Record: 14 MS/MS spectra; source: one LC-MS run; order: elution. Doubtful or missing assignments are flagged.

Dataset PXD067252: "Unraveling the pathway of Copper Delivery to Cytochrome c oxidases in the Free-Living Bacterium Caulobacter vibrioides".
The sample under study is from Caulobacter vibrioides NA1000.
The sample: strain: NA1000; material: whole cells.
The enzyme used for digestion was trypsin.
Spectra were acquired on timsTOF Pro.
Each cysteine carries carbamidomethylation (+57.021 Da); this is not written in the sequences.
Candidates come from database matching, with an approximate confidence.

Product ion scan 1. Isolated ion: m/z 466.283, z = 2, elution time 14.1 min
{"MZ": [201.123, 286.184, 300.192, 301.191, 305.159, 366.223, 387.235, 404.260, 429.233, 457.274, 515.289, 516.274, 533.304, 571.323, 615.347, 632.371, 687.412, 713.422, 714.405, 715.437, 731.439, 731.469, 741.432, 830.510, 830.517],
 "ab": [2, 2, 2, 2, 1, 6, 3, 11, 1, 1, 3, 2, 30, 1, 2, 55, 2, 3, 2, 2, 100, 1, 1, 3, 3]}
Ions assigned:
731.439,y6+
632.371,y5+
533.304,y4+
404.260,y3+
366.223,y6++
515.289,y4-H2O+
713.422,y6-H2O+
830.510,y7+
387.235,y3-NH3+
615.347,y5-NH3+
286.184,y2-NH3+
516.274,y4-NH3+
300.192,b3+
201.123,b2+
457.274,precursor-H2O++
429.233,VVET internal
Ranking: {"TVVVETKR": 0.99}
Theoretical neutral mass: 930.5498 Da | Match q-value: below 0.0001 | Protein match: Translation initiation factor IF-2 (infB, Q9AC25) | Stretches of unproven order: T6-R8

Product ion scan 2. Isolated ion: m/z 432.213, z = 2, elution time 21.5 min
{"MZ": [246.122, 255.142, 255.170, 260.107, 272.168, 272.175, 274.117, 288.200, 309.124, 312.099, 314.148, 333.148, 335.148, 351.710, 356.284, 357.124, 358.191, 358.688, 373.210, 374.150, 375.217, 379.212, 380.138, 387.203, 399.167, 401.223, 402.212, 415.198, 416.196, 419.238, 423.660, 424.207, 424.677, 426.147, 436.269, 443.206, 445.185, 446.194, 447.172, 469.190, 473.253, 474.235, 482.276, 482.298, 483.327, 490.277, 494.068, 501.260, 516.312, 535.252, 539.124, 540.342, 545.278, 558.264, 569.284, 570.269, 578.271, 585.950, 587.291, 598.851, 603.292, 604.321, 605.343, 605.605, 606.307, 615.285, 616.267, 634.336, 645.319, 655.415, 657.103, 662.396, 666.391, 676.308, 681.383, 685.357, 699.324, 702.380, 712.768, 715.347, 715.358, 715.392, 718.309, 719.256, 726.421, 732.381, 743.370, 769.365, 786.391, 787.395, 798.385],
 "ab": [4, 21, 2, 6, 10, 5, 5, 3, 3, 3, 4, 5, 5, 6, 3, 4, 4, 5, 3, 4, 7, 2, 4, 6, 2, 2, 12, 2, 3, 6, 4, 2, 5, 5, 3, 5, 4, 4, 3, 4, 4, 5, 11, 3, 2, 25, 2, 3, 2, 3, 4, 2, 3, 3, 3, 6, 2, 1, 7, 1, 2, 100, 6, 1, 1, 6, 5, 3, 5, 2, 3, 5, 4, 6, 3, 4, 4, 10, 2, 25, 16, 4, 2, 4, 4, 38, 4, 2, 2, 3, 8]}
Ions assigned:
604.321,y5+
732.381,y6+
715.347,y6-NH3+
490.277,y4+
255.142,y2-NH3+
402.212,y3-NH3+
587.291,y5-NH3+
419.238,y3+
260.107,b2+
272.175,y2+
314.148,QNA internal
374.150,b3+
445.185,b4+
357.124,b3-NH3+
473.253,y4-NH3+
Ranking: {"MQNAFPR": 0.99}
Theoretical neutral mass: 862.4120 Da | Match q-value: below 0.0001 | Protein match: CoA-transferase family III protein (CCNA_03677, A0A0H3CE04) | Stretches of unproven order: P6-R7

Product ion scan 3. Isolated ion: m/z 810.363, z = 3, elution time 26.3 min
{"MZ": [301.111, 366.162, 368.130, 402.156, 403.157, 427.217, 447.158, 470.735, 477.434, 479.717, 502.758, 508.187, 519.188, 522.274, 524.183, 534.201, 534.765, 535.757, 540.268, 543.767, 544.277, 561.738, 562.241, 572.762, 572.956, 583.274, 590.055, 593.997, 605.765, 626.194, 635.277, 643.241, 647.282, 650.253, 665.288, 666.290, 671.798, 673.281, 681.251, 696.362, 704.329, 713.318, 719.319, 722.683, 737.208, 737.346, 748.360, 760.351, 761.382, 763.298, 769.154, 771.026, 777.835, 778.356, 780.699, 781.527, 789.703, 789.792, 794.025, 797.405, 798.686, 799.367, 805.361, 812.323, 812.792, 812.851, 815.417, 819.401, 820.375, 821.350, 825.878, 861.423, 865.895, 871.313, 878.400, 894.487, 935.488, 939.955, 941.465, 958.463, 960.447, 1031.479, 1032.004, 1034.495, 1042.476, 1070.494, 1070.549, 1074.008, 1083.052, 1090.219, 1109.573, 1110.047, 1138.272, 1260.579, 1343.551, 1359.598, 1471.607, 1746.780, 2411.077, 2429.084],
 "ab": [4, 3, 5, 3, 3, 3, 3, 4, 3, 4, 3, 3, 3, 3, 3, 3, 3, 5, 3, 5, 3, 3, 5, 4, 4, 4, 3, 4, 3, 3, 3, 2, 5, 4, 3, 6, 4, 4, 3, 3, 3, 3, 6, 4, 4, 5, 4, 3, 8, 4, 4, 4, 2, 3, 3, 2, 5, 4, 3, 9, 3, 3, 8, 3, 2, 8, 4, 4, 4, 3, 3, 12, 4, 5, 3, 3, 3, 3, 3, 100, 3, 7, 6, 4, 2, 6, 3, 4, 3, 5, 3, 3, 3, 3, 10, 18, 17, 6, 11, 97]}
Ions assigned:
958.463,y8+
2429.084,precursor+
1359.598,y12+
1471.607,b13+
861.423,y7+
1343.551,b12+
805.361,y14++
1031.479,y18++
1746.780,y15+
368.130,b3+
543.767,y9++
647.282,y5+
671.798,y12-NH3++
470.735,y8-H2O++
820.375,b7+
605.765,b11-H2O++
696.362,y6-CH4SO+
427.217,PTLD internal
760.351,y6+
534.765,y9-H2O++
665.288,b6-H2O+
Ranking: {"GYM(ox)TTIHSYTGDQPTLDTM(ox)HK": 0.90}
Theoretical neutral mass: 2428.0675 Da | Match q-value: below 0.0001 | Protein match: Glyceraldehyde 3-phosphate dehydrogenase (CCNA_03358, A0A0H3CEP3) | Stretches of unproven order: G1-M3, T4-I6, S8-Y9, T10-D12, D17-K21

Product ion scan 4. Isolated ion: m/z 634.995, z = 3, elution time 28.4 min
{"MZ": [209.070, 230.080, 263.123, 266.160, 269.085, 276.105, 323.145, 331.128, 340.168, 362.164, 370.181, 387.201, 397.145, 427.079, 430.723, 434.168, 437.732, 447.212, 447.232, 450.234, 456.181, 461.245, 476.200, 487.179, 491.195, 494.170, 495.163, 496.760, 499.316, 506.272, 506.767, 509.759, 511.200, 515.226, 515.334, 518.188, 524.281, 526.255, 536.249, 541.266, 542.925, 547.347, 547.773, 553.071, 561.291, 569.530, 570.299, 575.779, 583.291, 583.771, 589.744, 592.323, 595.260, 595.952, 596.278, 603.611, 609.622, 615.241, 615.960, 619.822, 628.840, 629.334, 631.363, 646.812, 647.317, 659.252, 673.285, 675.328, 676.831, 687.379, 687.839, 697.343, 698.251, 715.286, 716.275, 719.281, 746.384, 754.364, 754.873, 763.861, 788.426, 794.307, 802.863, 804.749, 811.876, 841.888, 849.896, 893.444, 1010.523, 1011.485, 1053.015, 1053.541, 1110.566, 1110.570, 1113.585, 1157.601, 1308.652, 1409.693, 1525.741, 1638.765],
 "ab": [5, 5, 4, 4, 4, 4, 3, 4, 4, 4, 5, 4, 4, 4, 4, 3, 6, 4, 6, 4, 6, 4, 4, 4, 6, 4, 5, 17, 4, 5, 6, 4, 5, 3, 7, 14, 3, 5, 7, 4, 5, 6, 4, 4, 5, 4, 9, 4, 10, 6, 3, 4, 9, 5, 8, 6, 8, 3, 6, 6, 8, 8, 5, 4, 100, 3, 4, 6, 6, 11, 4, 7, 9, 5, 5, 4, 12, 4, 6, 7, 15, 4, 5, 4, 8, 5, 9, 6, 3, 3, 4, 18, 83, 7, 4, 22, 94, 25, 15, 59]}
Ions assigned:
647.317,y5+
1157.601,b11+
496.760,b10-H2O++
746.384,y6+
570.299,b11-H2O++
628.840,b12++
447.232,y7++
893.444,y7+
619.822,b12-H2O++
675.328,y12-NH3++
387.201,y3+
541.266,y9++
1010.523,b10+
Ranking: {"KITGHVEGSTFVPYPDR": 0.90}
Theoretical neutral mass: 1901.9636 Da | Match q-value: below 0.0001 | Protein match: peptidoglycan lytic exotransglycosylase (CCNA_03856, A0A0H3CDC9) | Stretches of unproven order: K1-G8, S9-T10, P13-Y14, P15-R17

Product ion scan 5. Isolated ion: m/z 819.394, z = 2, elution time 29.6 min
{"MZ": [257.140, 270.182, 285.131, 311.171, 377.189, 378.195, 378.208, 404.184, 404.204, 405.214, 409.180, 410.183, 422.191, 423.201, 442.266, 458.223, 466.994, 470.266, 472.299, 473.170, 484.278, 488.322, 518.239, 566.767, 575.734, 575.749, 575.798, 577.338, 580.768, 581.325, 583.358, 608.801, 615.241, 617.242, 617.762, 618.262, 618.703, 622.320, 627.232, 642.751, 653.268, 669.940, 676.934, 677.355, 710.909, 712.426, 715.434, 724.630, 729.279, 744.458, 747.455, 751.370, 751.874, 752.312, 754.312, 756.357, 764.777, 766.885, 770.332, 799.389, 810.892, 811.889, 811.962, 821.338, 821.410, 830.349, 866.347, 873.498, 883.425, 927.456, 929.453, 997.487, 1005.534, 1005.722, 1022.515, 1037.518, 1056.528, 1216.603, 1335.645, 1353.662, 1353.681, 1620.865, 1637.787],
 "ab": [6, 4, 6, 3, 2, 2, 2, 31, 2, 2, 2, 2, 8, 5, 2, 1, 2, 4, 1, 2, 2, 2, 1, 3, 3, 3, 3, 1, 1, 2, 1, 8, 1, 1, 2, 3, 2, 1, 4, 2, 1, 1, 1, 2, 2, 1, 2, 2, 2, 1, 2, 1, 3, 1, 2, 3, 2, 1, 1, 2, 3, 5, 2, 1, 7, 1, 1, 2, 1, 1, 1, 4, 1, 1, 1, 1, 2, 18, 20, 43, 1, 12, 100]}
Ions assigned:
1637.787,precursor+
1353.662,y12+
404.184,b3-H2O+
1335.645,y12-H2O+
1216.603,y11+
608.801,y11++
422.191,b3+
285.131,b2+
257.140,a2+
618.262,b11-NH3++ isotope
575.734,b10++
810.892,precursor-NH3++
473.170,PDME internal
617.762,b11-NH3++
488.322,y4+
615.241,PDMEAA internal
Ranking: {"HFHPDMEAANTLVR": 0.60}

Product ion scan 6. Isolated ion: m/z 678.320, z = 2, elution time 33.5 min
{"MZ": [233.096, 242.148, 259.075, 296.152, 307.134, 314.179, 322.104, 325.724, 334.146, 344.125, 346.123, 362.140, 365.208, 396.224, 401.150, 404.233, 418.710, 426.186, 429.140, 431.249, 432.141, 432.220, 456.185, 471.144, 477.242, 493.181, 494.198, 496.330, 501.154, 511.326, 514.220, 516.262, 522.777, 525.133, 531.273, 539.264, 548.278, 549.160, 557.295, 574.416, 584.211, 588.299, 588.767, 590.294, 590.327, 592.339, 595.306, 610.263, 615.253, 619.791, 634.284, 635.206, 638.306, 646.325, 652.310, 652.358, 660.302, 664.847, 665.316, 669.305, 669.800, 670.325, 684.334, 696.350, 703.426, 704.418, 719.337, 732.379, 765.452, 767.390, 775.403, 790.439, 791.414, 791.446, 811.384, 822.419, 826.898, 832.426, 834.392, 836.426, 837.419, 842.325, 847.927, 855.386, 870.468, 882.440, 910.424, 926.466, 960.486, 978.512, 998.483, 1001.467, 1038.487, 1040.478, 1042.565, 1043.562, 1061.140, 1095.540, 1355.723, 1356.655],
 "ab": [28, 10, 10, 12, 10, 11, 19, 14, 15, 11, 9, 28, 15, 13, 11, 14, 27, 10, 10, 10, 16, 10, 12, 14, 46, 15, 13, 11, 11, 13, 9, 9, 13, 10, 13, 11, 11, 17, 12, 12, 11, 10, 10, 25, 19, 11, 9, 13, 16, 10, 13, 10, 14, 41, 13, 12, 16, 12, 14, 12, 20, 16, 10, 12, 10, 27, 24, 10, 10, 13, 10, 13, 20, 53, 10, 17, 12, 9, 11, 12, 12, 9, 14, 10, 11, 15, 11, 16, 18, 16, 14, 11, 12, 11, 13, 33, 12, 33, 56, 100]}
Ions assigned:
477.242,y4+
1095.540,y10+
362.140,b3+
233.096,a2+
669.800,precursor-NH3++
590.327,y5+
334.146,a3+
790.439,y7+
669.305,precursor-H2O++
539.264,y10-H2O++
344.125,b3-H2O+
401.150,b4-H2O+
548.278,y10++
Ranking: {"METGM(ox)SLLNSTR": 0.90}
Theoretical neutral mass: 1354.6221 Da | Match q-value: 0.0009 | Protein match: Elongation factor G (fusA, B8H414) | Stretches of unproven order: M1-E2, G4-M5, S6-L7, N9-R12
Likely interfering peptide: LGAAPLIEDNSVR, 2+, precursor 677.87. Ions: b3+ 242.148, y5+ 590.294, y6+ 719.337, b8+ 765.452

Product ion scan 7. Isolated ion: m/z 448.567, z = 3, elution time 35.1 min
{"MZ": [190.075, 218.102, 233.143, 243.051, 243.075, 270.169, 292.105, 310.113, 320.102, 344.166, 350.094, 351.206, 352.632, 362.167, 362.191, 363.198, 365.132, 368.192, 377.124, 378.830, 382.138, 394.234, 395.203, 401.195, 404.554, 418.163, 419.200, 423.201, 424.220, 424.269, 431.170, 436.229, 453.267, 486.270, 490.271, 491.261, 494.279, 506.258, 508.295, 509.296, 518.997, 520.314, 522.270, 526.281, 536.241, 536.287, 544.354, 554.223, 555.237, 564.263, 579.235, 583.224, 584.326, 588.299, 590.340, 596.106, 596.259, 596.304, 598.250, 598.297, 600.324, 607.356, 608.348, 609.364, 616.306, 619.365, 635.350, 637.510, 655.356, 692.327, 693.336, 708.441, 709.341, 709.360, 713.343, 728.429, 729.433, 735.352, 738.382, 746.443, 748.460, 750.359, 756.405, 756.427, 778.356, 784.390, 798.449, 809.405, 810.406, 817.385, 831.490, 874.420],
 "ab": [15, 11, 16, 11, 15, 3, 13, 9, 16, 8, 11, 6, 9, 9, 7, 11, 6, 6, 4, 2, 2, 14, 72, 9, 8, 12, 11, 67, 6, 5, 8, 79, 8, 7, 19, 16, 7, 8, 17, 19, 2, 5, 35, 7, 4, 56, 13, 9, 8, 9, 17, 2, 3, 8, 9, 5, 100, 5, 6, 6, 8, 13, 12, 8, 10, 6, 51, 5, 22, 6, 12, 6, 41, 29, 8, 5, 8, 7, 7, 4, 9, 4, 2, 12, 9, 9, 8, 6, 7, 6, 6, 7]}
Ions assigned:
596.259,y5+
436.229,y4+
395.203,a4+
423.201,b4+
536.287,b5+
635.350,b6+
709.341,y6+
579.235,y5-NH3+
607.356,a6+
419.200,y4-NH3+
310.113,DGH internal
486.270,IVIC internal
692.327,y6-NH3+
Ranking: {"LDGHIVICGFGR": 0.90}
Theoretical neutral mass: 1342.6816 Da | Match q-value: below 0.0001 | Protein match: Potassium channel protein (CCNA_01688, A0A0H3CA15) | Stretches of unproven order: L1-H4, G9-R12

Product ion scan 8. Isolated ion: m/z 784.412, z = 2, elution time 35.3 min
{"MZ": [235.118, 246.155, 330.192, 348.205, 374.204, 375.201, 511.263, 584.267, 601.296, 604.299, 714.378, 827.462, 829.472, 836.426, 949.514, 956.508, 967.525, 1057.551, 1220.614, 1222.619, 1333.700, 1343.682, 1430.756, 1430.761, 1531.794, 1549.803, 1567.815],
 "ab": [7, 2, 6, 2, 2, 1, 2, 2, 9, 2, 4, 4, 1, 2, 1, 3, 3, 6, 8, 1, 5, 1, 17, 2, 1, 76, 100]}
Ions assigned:
1567.815,precursor+
1430.756,y12+
601.296,y5+
1220.614,y10+
235.118,b2+
1057.551,y9+
330.192,b3-H2O+
1333.700,y11+
827.462,y7+
714.378,y6+
956.508,y8+
967.525,b8+
511.263,b4+
348.205,b3+
246.155,y2+
374.204,PIY internal
604.299,PIYTE internal
584.267,y5-NH3+
836.426,b7-H2O+
375.201,y3+
949.514,b8-H2O+
Ranking: {"HPIYTELLPEEAR": 0.99}
Theoretical neutral mass: 1566.8042 Da | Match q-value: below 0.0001 | Protein match: Arginine N-succinyltransferase, beta chain (CCNA_01678, A0A0H3CA03) | Stretches of unproven order: P9-E10, A12-R13

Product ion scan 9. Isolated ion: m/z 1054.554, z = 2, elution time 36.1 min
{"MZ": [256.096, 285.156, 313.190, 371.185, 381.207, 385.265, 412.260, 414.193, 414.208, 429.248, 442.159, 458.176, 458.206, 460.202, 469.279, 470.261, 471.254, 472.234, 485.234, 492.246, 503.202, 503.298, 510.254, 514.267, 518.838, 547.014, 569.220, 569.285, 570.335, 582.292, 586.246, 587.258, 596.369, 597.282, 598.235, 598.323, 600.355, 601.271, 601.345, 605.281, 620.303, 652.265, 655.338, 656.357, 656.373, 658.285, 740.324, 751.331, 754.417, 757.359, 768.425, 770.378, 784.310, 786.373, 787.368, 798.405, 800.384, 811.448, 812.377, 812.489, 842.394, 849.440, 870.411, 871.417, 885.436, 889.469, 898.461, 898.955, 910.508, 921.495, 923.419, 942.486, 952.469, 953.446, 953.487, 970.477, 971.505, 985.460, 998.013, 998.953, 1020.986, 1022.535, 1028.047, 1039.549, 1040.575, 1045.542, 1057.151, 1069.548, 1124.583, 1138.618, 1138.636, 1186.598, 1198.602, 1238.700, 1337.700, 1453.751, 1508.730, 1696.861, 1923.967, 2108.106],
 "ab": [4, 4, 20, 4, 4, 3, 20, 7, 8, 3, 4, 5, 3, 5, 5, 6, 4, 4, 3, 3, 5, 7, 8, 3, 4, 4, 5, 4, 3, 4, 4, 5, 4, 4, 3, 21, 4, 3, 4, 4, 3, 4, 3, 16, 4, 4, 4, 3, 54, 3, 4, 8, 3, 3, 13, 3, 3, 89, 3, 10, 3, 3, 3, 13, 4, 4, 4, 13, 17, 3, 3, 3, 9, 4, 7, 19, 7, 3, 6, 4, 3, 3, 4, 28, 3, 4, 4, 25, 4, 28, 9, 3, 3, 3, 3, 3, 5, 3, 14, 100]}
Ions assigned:
2108.106,precursor+
811.448,y9+
754.417,y8+
1039.549,y11+
1138.618,y12+
1069.548,b11+
598.323,b6+
313.190,b3+
412.260,b4+
970.477,b10+
910.508,y10+
1923.967,y20+
871.417,b9+
952.469,b10-H2O+
770.378,b8+
953.487,y20-H2O++
503.298,y5+
998.013,y21++
1508.730,b16+
469.279,b5+
285.156,QVG internal
1045.542,precursor-H2O++
953.446,b10-NH3+
898.461,y19++
889.469,y19-H2O++
600.355,y6+
1022.535,y11-NH3+
1696.861,y18+
429.248,y4-NH3+
1453.751,y15+
655.338,b7+
942.486,a10+
1198.602,b12+
Ranking: {"LAQVGEGDTVVEVGPGPGGLTR": 0.99}
Theoretical neutral mass: 2107.0909 Da | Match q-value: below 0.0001 | Protein match: Ribosomal RNA small subunit methyltransferase A (rsmA, Q9A7N5) | Stretches of unproven order: P15-G16, G18-R22

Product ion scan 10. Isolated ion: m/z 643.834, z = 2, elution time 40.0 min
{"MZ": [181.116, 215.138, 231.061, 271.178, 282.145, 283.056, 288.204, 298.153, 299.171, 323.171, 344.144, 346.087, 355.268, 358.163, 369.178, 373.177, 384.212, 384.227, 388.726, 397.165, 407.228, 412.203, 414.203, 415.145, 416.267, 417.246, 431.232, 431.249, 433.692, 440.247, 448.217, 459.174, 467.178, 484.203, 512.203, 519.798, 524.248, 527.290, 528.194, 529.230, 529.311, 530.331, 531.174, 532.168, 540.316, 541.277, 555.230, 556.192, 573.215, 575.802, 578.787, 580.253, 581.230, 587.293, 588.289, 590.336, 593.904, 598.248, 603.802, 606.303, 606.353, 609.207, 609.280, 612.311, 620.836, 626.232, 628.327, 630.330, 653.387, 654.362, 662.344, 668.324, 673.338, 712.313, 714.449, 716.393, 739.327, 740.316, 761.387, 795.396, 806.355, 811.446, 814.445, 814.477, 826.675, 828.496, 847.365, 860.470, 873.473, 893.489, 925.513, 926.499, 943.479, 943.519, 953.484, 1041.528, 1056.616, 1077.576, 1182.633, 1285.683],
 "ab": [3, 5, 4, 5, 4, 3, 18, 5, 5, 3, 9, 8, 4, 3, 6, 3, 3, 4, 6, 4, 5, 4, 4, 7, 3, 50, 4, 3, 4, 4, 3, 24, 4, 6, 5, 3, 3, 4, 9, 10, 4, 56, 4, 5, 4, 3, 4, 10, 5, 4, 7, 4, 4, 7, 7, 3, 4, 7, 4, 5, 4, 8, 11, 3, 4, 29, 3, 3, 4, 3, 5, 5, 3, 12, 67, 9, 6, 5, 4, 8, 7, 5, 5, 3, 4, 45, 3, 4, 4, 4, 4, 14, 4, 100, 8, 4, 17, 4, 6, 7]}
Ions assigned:
943.519,y8+
714.449,y6+
530.331,y4+
417.246,y3+
828.496,y7+
459.174,b4+
288.204,y2+
1056.616,y9+
926.499,y8-NH3+
556.192,b5-NH3+
344.144,b3+
739.327,b7-H2O+
740.316,b7-NH3+
271.178,y2-NH3+
299.171,NAL internal
573.215,b5+
231.061,b2+
925.513,y8-H2O+
519.798,y9-H2O++
Ranking: {"DDIDNALIELR": 0.99}
Theoretical neutral mass: 1285.6514 Da | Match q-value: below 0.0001 | Protein match: MerR-family transcriptional regulator (CCNA_00079, A0A0H3C4F7) | Stretches of unproven order: A6-L7, L10-R11

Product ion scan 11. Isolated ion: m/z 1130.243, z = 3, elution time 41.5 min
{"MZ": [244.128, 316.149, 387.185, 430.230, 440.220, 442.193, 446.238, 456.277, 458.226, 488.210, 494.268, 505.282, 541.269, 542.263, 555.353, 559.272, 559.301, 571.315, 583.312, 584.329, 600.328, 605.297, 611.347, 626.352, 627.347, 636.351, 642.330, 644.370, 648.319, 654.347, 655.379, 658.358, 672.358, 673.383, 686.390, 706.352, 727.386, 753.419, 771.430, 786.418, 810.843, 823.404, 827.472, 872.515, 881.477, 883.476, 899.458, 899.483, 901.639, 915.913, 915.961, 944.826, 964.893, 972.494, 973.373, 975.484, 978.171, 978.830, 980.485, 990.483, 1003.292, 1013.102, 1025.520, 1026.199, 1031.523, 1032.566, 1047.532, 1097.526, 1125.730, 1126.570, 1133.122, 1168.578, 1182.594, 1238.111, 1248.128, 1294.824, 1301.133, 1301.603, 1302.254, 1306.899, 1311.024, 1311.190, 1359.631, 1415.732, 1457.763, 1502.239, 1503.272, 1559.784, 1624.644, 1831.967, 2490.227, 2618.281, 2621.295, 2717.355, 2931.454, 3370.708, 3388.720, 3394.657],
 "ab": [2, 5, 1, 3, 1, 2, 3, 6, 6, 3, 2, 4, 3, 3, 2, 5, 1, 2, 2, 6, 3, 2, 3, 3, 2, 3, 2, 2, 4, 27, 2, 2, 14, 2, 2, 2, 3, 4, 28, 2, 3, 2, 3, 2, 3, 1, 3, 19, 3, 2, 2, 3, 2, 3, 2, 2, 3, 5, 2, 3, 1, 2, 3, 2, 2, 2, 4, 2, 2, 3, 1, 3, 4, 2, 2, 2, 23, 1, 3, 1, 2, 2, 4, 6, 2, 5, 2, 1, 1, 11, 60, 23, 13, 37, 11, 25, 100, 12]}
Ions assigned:
3388.720,precursor+
2490.227,y23+
2717.355,y25+
771.430,b8+
654.347,b7-H2O+
1301.133,y24-NH3++
2618.281,y24+
899.483,b9+
672.358,b7+
2931.454,y27+
1415.732,y26++
458.226,b5+
316.149,b3+
559.272,b6+
753.419,b8-H2O+
541.269,b6-H2O+
881.477,b9-H2O+
1168.578,y21++
430.230,a5+
980.485,y18++
605.297,y10++
915.961,y17++
244.128,y2-NH3+
975.484,y8+
440.220,b5-H2O+
387.185,b4+
Ranking: {"TDVAATLVQPGQFTEPGPGLTVYAQSIDRDNK": 0.90}
Theoretical neutral mass: 3387.6947 Da | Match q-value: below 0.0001 | Protein match: YjgP/YjgQ family membrane permease (CCNA_01762, A0A0H3C867) | Stretches of unproven order: T1-V3, P10-G11, Q12-T14, P16-V22, Y23-A24, Q25-K32

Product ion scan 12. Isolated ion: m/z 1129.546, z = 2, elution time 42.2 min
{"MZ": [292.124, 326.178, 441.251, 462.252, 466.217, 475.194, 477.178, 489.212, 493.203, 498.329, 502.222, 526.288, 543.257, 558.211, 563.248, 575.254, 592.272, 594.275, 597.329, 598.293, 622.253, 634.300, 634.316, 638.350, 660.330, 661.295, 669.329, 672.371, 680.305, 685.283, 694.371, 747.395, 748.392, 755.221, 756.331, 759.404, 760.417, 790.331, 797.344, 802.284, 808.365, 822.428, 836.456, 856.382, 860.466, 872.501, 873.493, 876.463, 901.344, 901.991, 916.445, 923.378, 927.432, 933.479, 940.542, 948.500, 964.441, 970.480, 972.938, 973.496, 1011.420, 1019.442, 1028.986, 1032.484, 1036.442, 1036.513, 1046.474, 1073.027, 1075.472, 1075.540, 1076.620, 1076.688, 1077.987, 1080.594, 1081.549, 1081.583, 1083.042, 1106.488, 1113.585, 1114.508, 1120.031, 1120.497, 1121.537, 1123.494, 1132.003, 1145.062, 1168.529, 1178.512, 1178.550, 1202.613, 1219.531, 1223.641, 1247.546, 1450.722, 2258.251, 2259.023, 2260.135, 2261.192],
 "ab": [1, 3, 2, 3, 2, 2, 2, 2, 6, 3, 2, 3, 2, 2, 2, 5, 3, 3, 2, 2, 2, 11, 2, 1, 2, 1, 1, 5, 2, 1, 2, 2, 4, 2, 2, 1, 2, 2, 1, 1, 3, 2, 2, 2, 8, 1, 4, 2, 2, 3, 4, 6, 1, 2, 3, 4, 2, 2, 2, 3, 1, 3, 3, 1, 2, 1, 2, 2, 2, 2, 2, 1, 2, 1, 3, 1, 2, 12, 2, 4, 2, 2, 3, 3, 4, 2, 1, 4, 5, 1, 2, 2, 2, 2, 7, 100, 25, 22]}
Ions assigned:
634.300,y6+
860.466,y8+
923.378,b8+
493.203,b4+
575.254,b5-NH3+
1178.550,b11+
1019.442,b9-NH3+
462.252,y4+
592.272,b5+
1036.442,b9+
790.331,b7-H2O+
1450.722,y14+
747.395,y7+
475.194,b4-H2O+
661.295,b6-H2O+
Ranking: {"NSYQVSEDIAAGYILGDVESK": 0.90}
Theoretical neutral mass: 2257.0750 Da | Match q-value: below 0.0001 | Protein match: TonB-dependent receptor (CCNA_01189, A0A0H3C7B9) | Stretches of unproven order: N1-Q4, S6-E7, G12-Y13, G16-D17, V18-K21

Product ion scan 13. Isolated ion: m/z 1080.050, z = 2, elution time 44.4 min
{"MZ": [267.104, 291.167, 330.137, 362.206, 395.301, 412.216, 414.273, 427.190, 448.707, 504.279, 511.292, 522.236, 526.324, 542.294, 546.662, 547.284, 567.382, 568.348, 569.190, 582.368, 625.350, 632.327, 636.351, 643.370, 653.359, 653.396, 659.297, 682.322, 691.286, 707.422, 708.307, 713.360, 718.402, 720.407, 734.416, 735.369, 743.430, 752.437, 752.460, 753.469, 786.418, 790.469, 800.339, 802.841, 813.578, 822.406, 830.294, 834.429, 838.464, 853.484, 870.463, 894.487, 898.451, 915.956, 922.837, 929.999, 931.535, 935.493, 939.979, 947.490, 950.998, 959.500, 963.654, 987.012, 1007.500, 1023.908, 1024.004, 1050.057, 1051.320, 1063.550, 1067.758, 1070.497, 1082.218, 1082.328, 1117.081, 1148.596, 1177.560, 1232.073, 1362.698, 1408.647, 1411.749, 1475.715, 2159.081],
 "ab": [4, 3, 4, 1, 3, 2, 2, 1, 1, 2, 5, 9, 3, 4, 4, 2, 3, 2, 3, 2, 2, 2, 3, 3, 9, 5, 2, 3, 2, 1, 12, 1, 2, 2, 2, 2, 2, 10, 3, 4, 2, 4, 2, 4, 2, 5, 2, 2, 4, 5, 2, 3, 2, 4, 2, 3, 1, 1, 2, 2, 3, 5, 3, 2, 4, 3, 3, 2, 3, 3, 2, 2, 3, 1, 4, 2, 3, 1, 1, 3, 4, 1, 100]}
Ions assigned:
2159.081,precursor+
708.307,y6+
752.437,b9+
522.236,y5+
653.359,b8+
853.484,b10+
1007.500,y20-NH3++
330.137,b5+
291.167,y3+
1177.560,y11+
691.286,y6-NH3+
734.416,b9-H2O+
362.206,y4+
427.190,b6+
Ranking: {"GAGGSPLLVTEDGALLWCASGK": 0.90}
Theoretical neutral mass: 2158.0729 Da | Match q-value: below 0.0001 | Protein match: DNA 3'-5' helicase (addA, A0A0H3CCR6) | Stretches of unproven order: G1-S5, D12-L16, S20-K22

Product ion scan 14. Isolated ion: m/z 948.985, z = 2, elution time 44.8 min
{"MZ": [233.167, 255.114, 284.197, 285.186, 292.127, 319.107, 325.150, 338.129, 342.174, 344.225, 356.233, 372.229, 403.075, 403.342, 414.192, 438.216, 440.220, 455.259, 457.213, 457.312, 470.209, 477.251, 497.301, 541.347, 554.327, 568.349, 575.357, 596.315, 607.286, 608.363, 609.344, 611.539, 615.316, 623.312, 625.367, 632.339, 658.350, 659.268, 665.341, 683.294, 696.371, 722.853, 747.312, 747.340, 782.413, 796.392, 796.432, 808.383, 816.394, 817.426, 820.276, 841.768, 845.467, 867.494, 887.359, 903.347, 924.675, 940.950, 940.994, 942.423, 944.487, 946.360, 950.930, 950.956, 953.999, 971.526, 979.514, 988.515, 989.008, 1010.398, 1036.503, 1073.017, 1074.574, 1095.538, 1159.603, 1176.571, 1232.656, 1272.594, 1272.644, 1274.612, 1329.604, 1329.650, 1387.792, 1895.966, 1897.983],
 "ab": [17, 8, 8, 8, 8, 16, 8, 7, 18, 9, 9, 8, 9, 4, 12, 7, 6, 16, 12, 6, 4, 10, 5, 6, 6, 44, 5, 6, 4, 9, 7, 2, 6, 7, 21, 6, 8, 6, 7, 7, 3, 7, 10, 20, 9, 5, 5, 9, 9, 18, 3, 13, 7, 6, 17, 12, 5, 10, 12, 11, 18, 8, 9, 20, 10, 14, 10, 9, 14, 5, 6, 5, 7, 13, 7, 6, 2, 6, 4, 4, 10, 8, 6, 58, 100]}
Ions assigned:
568.349,b6+
625.367,b7+
747.340,y6+
342.174,b4+
455.259,b5+
1329.604,y11+
325.150,b4-NH3+
1272.594,y10+
Ranking: {"QAAALLGPEWIGEEAWR": 0.90}
Theoretical neutral mass: 1895.9530 Da | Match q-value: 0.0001 | Protein match: Endonuclease/exonuclease/phosphatase family protein (CCNA_00557, A0A0H3C408) | Stretches of unproven order: Q1-A4, P8-I11, G12-R17